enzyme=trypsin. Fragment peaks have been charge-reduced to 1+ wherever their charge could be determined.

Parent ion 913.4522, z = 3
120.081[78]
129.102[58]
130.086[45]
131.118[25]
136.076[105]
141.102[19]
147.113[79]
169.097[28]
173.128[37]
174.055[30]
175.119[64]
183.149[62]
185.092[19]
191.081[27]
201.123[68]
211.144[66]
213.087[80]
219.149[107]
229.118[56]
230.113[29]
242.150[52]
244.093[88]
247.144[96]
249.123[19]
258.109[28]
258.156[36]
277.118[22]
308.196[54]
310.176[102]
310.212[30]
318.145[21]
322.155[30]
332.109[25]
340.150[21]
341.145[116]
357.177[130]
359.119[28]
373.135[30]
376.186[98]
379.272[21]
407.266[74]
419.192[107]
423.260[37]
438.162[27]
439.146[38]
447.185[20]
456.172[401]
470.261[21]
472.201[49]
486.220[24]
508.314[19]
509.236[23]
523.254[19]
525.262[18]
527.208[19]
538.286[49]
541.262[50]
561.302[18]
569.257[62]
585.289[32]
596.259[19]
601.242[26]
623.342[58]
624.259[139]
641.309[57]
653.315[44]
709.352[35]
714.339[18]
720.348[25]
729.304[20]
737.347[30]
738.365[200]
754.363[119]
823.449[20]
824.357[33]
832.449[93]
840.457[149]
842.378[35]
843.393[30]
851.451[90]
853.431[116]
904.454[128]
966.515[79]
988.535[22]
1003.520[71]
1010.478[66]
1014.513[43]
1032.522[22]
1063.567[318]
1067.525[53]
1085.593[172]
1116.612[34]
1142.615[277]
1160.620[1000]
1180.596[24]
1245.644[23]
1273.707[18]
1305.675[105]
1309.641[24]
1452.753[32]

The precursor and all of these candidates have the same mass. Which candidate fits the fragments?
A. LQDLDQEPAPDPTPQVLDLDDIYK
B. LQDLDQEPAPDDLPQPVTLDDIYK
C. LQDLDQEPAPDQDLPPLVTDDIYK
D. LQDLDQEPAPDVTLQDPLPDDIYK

C: LQDLDQEPAPDQDLPPLVTDDIYK. Count of matched b and y ions: 11 for A, 13 for B, 16 for C and 12 for D.

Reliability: high, 99%
Peak assignments:
147.113 → y1
310.176 → y2
423.260 → y3
538.286 → y4
653.315 → y5
754.363 → y6
853.431 → y7
966.515 → y8
1063.567 → y9
1160.620 → y10
1273.707 → y11
242.150 → b2
357.177 → b3
470.261 → b4
585.289 → b5
1010.478 → b9
129.102 → y1-H2O
130.086 → y1-NH3
1142.615 → y10-H2O
340.150 → b3-NH3
308.196 → LPP internal
310.212 → PLV internal
332.109 → TDD internal
341.145 → PDQ internal
359.119 → DQD internal
373.135 → DQE internal
407.266 → PPLV internal
456.172 → PDQD internal
472.201 → QDLD internal
486.220 → LDQE internal
508.314 → PPLVT internal
509.236 → PAPDQ internal
569.257 → PDQDL internal
623.342 → PPLVTD internal
624.259 → PAPDQD internal
641.309 → PLVTDD internal
136.076 → immonium Y